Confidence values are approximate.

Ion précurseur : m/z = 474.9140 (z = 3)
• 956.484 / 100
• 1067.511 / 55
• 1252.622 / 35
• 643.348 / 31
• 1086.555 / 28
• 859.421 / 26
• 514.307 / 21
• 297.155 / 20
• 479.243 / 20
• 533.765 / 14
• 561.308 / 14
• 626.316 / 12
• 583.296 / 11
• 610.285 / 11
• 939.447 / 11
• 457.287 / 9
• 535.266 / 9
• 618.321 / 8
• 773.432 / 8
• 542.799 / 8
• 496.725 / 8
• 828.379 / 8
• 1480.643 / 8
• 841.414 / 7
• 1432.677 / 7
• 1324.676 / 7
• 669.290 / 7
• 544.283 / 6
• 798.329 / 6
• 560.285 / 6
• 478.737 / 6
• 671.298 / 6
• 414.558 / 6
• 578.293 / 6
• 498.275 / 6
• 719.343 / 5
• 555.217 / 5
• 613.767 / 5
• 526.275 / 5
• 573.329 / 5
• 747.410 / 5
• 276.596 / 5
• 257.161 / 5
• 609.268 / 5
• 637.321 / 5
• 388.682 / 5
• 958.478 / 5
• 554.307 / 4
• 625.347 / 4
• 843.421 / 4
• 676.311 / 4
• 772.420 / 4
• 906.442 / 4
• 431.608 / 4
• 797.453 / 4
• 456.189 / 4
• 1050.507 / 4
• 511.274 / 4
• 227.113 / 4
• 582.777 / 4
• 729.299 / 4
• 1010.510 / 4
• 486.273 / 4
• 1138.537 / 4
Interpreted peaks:
457.287 → y(4)
514.307 → y(5) +G
643.348 → y(6) +E
859.421 → y(8) +SE
956.484 → y(9) +P
478.737 → y(9)^2
578.293 → y(11)^2 +AQ
1252.622 → y(12) +P
625.347 → y(6)-H2O
626.316 → y(6)-NH3
841.414 → y(8)-H2O
939.447 → y(9)-NH3
1067.511 → y(10)-NH3
533.765 → y(10)-H2O^2
1138.537 → y(11)-NH3
297.155 → int PAQ
Top hit: VAPAQPSEEGPGRK - very high, 99%
Molecular formula: C60H99N19O21
Calculated mass: 1421.7263 Da
Error: -4.3 ppm
Intensity explained: 53%
Organism: Homo sapiens

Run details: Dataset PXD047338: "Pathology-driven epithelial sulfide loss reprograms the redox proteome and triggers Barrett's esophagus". In terms of species, the sample is from Homo sapiens. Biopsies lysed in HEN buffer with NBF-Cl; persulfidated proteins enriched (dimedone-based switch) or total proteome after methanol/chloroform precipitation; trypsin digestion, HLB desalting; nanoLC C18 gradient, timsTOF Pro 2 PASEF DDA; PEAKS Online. Experimental condition: material: esophageal biopsy. The protease used was trypsin. These spectra were measured on timsTOF Pro 2.